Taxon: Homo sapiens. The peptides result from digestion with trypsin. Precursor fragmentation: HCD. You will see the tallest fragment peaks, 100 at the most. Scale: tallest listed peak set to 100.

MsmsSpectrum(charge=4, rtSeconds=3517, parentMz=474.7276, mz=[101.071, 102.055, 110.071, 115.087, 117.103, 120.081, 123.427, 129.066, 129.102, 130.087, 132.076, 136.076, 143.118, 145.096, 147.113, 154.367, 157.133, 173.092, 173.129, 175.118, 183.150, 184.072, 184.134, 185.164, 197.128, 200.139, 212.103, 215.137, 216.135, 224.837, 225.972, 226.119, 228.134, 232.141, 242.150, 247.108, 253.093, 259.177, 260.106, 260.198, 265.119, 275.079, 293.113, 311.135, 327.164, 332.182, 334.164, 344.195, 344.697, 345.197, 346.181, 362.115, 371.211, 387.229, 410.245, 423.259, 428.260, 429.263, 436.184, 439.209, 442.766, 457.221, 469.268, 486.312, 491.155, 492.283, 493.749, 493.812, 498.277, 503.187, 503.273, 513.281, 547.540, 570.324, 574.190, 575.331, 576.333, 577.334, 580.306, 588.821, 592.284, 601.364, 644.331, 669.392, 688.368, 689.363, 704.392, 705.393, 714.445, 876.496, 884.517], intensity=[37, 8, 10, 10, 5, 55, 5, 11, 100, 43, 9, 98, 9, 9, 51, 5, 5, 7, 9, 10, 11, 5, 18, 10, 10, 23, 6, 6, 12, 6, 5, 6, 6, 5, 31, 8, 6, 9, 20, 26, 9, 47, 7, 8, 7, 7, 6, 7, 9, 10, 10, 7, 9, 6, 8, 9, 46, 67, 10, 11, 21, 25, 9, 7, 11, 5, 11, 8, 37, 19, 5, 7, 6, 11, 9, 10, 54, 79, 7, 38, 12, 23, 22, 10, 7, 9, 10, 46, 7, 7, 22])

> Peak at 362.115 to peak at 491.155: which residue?
Here the gap is 129.040, a match for glutamate (E) with its residue mass of 129.043.

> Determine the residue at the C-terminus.
K, lysine.

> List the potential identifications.
* NC[+57.0215]SETQYESKVFYLK, probability 99%

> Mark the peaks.
y1 (147.113), y2 (260.198), y3 (423.259), y4 (570.324), y5 (669.392), y7 (884.517), y7++ (442.766), y9++ (588.821), b2 (275.079), b3 (362.115), b4 (491.155), y1-H2O (129.102), y1-NH3 (130.087), y8-H2O++ (498.277), y9-NH3++ (580.306), y10-NH3++ (644.331), b5-H2O (574.190), Imm-Q (101.071), Imm-E (102.055), Imm-F (120.081), Imm-Y (136.076)

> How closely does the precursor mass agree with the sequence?
Calculation gives m/z 474.7266, hence an error of +2.2 ppm.

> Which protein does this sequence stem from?
14-3-3 protein gamma (YWHAG, P61981), residues 111 to 125.